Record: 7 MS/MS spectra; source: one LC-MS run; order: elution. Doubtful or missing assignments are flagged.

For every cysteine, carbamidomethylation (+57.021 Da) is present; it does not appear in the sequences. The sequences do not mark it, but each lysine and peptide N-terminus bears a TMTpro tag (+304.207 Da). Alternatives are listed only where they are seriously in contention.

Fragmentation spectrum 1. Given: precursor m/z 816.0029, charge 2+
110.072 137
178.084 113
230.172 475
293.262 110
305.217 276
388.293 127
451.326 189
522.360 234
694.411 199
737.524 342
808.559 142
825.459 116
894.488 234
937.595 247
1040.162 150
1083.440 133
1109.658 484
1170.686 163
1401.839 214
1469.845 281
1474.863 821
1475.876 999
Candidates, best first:
  KAEGDAK (confidence 0.99)
Modifications: only the fixed ones | Calculated monoisotopic mass: 1629.9872 Da | Backbone bonds with an ion: 5 of 6 | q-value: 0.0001 | Species: Mus musculus
What each peak is: 305.217: intact tag; 451.326: y1; 522.360: y2; 694.411: y4; 737.524: b1; 808.559: b2; 894.488: y6; 937.595: b3; 1109.658: b5

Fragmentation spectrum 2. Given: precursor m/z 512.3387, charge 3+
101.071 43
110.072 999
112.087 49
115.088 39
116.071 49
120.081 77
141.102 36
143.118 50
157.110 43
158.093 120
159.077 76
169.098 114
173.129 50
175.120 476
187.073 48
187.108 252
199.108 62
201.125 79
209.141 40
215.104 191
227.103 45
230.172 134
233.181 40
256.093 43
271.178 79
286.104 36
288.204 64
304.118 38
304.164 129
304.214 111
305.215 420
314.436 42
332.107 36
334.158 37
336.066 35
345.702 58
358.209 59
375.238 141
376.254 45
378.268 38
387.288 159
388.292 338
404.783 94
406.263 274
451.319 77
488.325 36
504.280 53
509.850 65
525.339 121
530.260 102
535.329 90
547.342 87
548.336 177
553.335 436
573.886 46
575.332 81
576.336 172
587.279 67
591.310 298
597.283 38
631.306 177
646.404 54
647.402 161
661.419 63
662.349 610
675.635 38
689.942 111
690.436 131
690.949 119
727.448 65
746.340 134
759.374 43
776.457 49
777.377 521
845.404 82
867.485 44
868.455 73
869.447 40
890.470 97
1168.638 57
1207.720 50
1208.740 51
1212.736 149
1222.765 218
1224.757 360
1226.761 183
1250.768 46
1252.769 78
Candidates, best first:
  AKPLQTLR (confidence 0.90)
Modifications: only the fixed ones | Calculated monoisotopic mass: 1533.9852 Da | Backbone bonds with an ion: 6 of 7 | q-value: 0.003 | Species: Mus musculus
What each peak is: 101.071: imm. Q; 112.087: imm. R-NH3; 157.110: y1-H2O; 158.093: y1-NH3; 175.120: y1; 271.178: y2-NH3; 288.204: y2; 305.215: intact tag; 376.254: b1; 404.783: b2 2+; 509.850: b4 2+; 573.886: b5 2+; 727.448: y6
Probable second peptide in the scan: TFHVDTPEER, charge 3, m/z 512.27; its peaks: 304.164: y2; 530.260: y4; 553.335: b2; 631.306: y5; 746.340: y6; 845.404: y7

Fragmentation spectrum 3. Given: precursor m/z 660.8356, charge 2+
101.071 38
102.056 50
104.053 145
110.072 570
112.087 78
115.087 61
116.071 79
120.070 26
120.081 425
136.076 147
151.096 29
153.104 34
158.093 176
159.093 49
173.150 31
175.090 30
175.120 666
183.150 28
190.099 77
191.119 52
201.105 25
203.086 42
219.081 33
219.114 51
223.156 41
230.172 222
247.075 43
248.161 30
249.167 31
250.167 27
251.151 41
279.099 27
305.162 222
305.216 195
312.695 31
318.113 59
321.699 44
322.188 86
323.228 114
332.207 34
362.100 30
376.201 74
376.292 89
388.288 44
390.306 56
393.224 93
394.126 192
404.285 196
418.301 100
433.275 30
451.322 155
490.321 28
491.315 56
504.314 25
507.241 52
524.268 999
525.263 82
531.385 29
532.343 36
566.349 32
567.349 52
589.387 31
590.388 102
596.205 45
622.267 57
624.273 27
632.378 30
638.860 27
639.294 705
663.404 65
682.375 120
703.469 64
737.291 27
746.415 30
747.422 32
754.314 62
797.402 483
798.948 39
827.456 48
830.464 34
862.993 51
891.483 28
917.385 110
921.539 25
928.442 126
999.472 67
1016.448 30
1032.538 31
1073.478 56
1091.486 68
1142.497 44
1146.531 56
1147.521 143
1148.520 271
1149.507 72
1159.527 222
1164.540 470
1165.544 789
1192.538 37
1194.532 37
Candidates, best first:
  VYDDMAFR (confidence 0.99)
Modifications: only the fixed ones | Calculated monoisotopic mass: 1319.6505 Da | Backbone bonds with an ion: 7 of 7 | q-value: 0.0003 | Species: Mus musculus
What each peak is: 104.053: imm. M; 112.087: imm. R-NH3; 120.081: imm. F; 136.076: imm. Y; 158.093: y1-NH3; 175.090: MA-CO internal; 175.120: y1; 191.119: AF-CO internal; 203.086: MA internal; 219.081: DM-CO internal; 219.114: AF internal; 247.075: DM internal; 279.099: YD internal; 305.162: y2-NH3; 305.216: intact tag; 318.113: DMA internal; 322.188: y2; 362.100: DDM internal; 376.201: y3-NH3; 376.292: a1; 393.224: y3; 394.126: YDD internal; 404.285: b1; 507.241: y4-NH3; 524.268: y4; 567.349: b2; 622.267: y5-NH3; 639.294: y5; 682.375: b3; 737.291: y6-NH3; 754.314: y6; 797.402: b4; 917.385: y7; 928.442: b5; 999.472: b6
Probable second peptide in the scan: SVVLMSHLGRPDGVPMPDK, charge 4, m/z 661.62; its peaks: 451.322: y1; 491.315: b2; 566.349: y2; 590.388: b3; 663.404: y3; 703.469: b4; 921.539: b6

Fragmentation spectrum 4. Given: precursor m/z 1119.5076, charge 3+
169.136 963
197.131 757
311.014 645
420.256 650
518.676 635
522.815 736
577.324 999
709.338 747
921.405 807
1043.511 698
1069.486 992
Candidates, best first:
  GSQMSTDTMVSNPVFDASEFPDNYEAGR (confidence 0.60)
What each peak is: 577.324: b3; 709.338: y6; 921.405: y8

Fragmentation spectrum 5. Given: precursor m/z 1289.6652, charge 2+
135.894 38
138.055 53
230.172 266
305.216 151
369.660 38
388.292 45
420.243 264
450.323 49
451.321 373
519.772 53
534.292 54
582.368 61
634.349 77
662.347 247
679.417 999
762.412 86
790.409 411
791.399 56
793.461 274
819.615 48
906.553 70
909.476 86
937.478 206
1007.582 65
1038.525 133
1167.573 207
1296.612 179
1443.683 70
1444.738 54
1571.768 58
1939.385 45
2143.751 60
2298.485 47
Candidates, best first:
  DGGQQFTEEFQTLNPMK (confidence 0.99)
Modifications: only the fixed ones | Calculated monoisotopic mass: 2577.3030 Da | Backbone bonds with an ion: 15 of 16 | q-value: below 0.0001 | Species: Mus musculus
What each peak is: 305.216: intact tag; 420.243: b1; 451.321: y1; 534.292: b3; 582.368: y2; 634.349: a4; 662.347: b4; 679.417: y3; 762.412: a5; 790.409: b5; 793.461: y4; 906.553: y5; 909.476: a6; 937.478: b6; 1007.582: y6; 1038.525: b7; 1167.573: b8; 1296.612: b9; 1443.683: b10

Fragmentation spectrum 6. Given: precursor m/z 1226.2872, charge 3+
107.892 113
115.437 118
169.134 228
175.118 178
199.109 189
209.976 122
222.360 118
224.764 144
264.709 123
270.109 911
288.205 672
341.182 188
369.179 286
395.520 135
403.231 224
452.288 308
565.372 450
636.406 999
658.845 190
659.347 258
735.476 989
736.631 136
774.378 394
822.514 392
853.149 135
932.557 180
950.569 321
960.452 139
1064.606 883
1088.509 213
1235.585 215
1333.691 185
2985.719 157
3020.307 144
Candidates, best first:
  FLAVSQNPGDVLTPVPTGSQEFGAADQQDDLR (confidence 0.90)
Modifications: only the fixed ones | Calculated monoisotopic mass: 3675.8341 Da | Backbone bonds with an ion: 15 of 31 | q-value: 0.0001 | Species: Mus musculus
What each peak is: 175.118: y1; 199.109: TP internal; 270.109: PGD internal; 288.205: y2; 369.179: PGDV internal; 403.231: y3; 452.288: b1; 565.372: b2; 636.406: b3; 735.476: b4; 774.378: y6; 822.514: b5; 932.557: b6-H2O; 950.569: b6; 960.452: y8; 1064.606: b7; 1088.509: y10; 1235.585: y11; 1333.691: b10

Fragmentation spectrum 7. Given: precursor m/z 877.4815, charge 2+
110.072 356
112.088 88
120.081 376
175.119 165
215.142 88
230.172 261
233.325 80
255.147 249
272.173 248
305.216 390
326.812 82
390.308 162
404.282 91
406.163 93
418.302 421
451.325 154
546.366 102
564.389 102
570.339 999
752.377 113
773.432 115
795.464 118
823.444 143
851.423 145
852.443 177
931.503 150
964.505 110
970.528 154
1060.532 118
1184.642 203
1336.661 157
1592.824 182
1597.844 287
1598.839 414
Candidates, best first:
  IFEEFVDVQAPR (confidence 0.99)
Modifications: only the fixed ones | Calculated monoisotopic mass: 1752.9371 Da | Backbone bonds with an ion: 7 of 11 | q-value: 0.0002 | Species: Mus musculus
What each peak is: 112.088: imm. R-NH3; 120.081: imm. F; 175.119: y1; 255.147: y2-NH3; 272.173: y2; 305.216: intact tag; 390.308: a1; 406.163: FEE internal; 418.302: b1; 570.339: y5; 795.464: a4; 823.444: b4; 931.503: y8; 970.528: b5; 1060.532: y9; 1336.661: y11

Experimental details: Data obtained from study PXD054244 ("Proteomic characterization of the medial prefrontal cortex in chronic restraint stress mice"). The biological source of the sample is Mus musculus. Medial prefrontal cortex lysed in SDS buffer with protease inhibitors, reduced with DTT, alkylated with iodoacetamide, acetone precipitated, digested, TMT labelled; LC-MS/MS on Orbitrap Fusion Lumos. Sample details: material: medial prefrontal cortex. The proteins underwent trypsin digestion. Instrument used: Orbitrap Fusion Lumos.